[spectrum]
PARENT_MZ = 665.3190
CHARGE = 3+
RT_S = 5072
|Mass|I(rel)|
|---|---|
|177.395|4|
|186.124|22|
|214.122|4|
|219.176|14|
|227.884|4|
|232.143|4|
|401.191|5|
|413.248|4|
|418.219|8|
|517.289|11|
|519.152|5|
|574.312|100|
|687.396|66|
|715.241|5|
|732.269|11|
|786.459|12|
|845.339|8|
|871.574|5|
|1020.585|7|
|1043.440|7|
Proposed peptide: (cam)-GVNEC(cam)DIESFVLGVWGR
Est. probability: 0.70
Peak identities:
232.143 y2 +GR
418.219 y3 +W
517.289 y4 +V
574.312 y5 +G
687.396 y6 +L
786.459 y7 +V
214.122 b2 +(cam)-GV
732.269 b6
845.339 b7 +I
401.191 y3-17
715.241 b6-17
186.124 a2
519.152 internal NEC(cam)D

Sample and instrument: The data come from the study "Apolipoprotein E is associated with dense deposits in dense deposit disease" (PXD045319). The sample originates from Homo sapiens. The sample: material: laser-microdissected glomeruli (FFPE kidney biopsy); clinical group: dense deposit disease. The peptides come from proteins digested with trypsin.